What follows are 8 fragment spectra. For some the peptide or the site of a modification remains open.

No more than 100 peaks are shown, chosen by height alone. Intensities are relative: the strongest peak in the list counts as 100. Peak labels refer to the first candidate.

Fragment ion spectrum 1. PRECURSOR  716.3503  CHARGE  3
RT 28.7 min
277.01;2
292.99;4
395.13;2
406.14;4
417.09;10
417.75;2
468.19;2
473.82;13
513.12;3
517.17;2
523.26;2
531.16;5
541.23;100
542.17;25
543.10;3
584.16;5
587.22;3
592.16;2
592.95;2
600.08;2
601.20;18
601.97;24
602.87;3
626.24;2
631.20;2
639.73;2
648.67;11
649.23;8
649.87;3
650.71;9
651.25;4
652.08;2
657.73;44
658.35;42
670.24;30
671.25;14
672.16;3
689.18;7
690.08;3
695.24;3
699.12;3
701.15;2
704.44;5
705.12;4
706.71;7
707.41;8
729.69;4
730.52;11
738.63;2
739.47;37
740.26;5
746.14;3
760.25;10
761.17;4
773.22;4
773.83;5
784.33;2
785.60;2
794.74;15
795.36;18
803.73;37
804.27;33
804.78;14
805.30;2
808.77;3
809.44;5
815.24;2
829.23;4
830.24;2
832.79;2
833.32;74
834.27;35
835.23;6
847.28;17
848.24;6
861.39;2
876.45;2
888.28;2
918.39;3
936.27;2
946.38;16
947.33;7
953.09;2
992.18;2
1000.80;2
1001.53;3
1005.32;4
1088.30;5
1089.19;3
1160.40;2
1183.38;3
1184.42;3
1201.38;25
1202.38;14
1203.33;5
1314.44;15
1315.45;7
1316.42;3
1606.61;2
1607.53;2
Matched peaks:
541.23 y5
670.24 y6
833.32 y7
417.09 y7²⁺
946.38 y8
473.82 y8²⁺
650.71 y12²⁺
773.22 y15²⁺
808.77 y16²⁺
953.09 y20²⁺
531.16 b6
689.18 b8
746.14 b9
847.28 b10
1088.30 b13
1201.38 b14
601.20 b14²⁺
1314.44 b15
657.73 b15²⁺
739.47 b16²⁺
1606.61 b17
803.73 b17²⁺
513.12 b6-H2O
584.16 b7-H2O
829.23 b10-H2O
592.16 b14-H2O²⁺
648.67 b15-H2O²⁺
794.74 b17-H2O²⁺
542.17 y5 iso1
671.25 y6 iso1
690.08 b8 iso1
830.24 b10-H2O iso1
834.27 y7 iso1
848.24 b10 iso1
947.33 y8 iso1
1089.19 b13 iso1
1202.38 b14 iso1
1315.45 b15 iso1
1607.53 b17 iso1
Match: ELGCGAASGTPSGILYEPPAEK
Estimated probability: 99%
Mods: none
Calculated mass: 2146.0252 Da

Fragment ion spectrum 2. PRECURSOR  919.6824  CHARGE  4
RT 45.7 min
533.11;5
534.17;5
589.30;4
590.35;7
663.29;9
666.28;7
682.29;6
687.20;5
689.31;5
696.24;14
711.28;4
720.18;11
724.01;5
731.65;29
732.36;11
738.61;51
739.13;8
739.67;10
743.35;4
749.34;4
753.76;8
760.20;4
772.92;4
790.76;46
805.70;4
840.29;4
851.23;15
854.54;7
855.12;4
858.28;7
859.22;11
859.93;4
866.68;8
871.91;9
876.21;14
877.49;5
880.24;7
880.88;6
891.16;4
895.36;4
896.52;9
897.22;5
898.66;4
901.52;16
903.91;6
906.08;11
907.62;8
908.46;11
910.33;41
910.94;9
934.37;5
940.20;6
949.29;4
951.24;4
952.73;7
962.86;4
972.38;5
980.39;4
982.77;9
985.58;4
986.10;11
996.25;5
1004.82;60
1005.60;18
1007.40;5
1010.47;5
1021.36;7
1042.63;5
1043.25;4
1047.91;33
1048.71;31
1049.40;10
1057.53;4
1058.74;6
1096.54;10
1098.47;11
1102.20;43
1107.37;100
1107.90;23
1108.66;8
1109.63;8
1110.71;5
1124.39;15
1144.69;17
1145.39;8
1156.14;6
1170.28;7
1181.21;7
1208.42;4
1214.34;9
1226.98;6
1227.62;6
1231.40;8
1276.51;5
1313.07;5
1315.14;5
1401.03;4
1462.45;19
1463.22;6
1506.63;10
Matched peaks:
851.23 y7
1107.37 y21²⁺
738.61 y21³⁺
1276.51 y25²⁺
986.10 y29³⁺
534.17 b4
663.29 b5
720.18 b6
1021.36 b9
1124.39 b10
696.24 b13²⁺
1462.45 b14
859.22 b17²⁺
1098.47 y21-H2O²⁺
Match: LEQYEGPGFCGPLAPGTGGPFTTCHAHVPPESFFK
Estimated probability: 90%
Mods: none
Calculated mass: 3674.6963 Da

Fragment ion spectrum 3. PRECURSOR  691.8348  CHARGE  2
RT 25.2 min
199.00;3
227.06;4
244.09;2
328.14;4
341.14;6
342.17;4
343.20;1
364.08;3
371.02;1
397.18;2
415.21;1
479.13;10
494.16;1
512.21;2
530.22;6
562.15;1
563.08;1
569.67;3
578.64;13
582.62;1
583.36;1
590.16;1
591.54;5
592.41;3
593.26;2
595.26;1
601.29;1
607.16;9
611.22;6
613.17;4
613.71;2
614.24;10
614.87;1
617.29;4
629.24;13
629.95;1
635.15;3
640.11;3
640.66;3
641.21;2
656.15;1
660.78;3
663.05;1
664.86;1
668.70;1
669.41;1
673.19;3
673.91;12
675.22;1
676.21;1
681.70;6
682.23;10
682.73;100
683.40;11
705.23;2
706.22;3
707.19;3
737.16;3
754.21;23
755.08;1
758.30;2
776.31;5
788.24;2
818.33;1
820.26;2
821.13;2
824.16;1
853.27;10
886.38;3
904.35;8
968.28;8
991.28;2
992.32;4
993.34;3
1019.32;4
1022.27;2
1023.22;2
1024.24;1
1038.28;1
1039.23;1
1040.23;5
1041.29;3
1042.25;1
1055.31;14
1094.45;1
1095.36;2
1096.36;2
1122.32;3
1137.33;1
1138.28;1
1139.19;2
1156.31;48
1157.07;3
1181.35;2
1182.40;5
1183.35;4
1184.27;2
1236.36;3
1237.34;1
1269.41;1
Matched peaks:
364.08 y3
479.13 y4
607.16 y5
754.21 y6
853.27 y7
968.28 y8
1055.31 y9
1156.31 y10
578.64 y10²⁺
635.15 y11²⁺
227.06 b2
328.14 b3
530.22 b5
629.24 b6
776.31 b7
904.35 b8
1019.32 b9
1122.32 b10
1236.36 b11
737.16 y6-NH3
611.22 b6-H2O
886.38 b8-H2O
199.00 a2
682.73 prec-H2O²⁺
755.08 y6 iso1
1237.34 b11 iso1
Match: ILTSDVFQDCNK
Estimated probability: 99%
Mods: none
Calculated mass: 1381.6548 Da

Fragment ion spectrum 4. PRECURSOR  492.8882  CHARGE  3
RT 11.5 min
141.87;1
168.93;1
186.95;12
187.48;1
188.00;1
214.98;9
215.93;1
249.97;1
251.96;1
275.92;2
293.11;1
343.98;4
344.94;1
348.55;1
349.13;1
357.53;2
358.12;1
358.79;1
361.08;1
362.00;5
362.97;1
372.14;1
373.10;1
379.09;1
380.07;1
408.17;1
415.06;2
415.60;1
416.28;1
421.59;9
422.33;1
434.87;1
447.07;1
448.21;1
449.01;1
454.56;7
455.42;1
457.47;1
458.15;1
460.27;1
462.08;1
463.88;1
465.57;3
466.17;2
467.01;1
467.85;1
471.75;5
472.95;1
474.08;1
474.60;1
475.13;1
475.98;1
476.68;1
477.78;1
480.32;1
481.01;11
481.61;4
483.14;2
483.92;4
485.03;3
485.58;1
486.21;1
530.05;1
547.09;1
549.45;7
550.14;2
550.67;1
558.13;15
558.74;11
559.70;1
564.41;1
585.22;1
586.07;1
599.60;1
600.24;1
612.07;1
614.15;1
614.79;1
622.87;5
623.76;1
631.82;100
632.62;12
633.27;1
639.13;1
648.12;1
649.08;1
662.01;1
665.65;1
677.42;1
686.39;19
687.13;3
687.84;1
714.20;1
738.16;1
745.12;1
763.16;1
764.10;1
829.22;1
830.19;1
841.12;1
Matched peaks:
357.53 y6²⁺
465.57 y8²⁺
558.13 y10²⁺
631.82 y11²⁺
421.59 y11³⁺
454.56 y12³⁺
214.98 b2
362.00 b3
549.45 y10-H2O²⁺
622.87 y11-H2O²⁺
186.95 a2
362.97 b3 iso1
Match: DVM(+15.99)QGTDEHVVCK
Estimated probability: 99%
Mods: oxidation on M3
Calculated mass: 1475.6385 Da

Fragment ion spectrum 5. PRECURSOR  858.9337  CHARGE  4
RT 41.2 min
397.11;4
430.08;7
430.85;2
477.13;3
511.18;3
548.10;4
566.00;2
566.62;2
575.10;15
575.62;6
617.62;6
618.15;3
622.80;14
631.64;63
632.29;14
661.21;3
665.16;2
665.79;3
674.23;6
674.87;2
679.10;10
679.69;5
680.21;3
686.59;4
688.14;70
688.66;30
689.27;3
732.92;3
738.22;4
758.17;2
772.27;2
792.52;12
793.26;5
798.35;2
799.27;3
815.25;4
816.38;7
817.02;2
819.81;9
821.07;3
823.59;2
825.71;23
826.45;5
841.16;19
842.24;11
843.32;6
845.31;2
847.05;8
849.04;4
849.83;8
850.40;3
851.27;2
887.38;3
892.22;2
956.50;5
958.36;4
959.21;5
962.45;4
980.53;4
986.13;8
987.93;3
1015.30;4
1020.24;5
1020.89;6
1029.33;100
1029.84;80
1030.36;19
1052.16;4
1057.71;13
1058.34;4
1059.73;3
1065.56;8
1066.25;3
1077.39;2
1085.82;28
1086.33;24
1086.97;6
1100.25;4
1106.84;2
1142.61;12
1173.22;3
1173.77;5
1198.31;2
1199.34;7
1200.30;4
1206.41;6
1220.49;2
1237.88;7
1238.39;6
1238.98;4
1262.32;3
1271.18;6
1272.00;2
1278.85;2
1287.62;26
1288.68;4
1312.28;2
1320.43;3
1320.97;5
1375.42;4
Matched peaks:
1057.71 y10
1029.33 y19²⁺
1085.82 y20²⁺
1142.61 y21²⁺
793.26 b7
575.10 b10²⁺
631.64 b11²⁺
688.14 b12²⁺
825.71 b22³⁺
1287.62 b23²⁺
Match: HTTCNHVVEQLLPTSAWGTHYVVPTLASQSR
Estimated probability: 99%
Mods: none
Calculated mass: 3431.7045 Da

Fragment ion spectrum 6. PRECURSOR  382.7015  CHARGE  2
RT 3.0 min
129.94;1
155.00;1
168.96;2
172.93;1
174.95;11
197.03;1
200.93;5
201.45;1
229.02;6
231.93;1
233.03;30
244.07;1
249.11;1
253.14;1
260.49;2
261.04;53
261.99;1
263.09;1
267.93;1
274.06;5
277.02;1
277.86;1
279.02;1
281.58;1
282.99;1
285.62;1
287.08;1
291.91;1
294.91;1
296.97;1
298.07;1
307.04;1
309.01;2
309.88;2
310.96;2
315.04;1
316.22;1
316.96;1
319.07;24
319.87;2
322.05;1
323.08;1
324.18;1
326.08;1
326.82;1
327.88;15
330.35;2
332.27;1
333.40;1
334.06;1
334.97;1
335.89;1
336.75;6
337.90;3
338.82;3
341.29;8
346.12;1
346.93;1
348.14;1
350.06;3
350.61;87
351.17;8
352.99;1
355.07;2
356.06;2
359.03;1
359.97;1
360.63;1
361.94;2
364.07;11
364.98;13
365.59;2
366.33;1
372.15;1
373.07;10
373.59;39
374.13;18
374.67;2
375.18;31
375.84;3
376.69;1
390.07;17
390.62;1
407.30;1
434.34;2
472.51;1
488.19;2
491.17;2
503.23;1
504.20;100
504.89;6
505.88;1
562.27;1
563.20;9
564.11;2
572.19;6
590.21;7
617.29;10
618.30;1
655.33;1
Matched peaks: -
Match: no peptide assigned

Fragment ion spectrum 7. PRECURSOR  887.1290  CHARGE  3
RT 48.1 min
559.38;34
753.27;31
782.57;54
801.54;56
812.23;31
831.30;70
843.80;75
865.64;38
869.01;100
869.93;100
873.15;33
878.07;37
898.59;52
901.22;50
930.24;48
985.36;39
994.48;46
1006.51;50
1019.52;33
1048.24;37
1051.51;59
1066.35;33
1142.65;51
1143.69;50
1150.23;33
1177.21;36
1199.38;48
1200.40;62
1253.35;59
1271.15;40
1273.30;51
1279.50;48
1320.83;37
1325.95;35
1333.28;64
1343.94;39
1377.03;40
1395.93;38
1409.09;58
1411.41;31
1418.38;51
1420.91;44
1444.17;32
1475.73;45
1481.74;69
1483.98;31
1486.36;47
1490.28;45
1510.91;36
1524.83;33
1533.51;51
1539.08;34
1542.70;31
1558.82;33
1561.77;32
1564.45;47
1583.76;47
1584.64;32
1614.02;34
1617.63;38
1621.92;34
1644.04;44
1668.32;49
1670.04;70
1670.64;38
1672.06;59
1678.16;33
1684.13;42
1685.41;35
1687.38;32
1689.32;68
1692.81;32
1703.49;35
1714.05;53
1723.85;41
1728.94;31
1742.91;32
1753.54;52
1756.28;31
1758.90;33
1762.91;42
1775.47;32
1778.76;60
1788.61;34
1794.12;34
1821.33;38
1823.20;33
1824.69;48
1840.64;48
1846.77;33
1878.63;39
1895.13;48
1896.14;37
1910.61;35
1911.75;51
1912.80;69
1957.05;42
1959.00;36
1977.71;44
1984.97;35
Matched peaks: -
Match: unknown

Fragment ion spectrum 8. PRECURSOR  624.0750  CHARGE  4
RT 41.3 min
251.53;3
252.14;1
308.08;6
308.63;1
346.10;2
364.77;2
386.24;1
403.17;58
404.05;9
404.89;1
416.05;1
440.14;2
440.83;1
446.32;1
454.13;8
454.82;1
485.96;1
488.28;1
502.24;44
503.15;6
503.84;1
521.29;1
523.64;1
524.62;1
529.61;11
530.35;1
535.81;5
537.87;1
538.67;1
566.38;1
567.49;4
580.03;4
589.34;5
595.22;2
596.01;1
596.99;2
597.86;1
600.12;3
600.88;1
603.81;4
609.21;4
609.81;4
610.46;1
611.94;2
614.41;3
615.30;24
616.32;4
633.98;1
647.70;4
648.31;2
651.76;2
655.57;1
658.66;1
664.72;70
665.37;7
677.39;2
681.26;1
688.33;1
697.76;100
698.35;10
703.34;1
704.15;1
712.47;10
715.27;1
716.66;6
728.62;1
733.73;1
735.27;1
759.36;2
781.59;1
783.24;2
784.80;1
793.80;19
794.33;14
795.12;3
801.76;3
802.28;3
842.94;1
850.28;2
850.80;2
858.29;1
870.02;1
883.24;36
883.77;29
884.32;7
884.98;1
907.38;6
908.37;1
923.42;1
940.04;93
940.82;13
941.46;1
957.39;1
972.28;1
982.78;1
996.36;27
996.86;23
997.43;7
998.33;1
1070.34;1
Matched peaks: -
Match: not identified

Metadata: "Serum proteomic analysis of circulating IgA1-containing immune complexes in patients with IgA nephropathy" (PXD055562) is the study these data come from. Source organism: Homo sapiens. The study asks which serum proteins travel with IgA1 in circulating immune complexes in IgA nephropathy. Serum IgA1 from patients and healthy controls was purified and separated by size exclusion chromatography into three molecular forms: immune complexes, polymeric IgA1 and monomeric IgA1. Each form was proteolytically digested and its proteome profiled by LC-MS. Digestion was done with trypsin. Tandem mass spectra were obtained on LTQ Orbitrap Velos. MS2 resolution: low (0.5 m/z tolerance).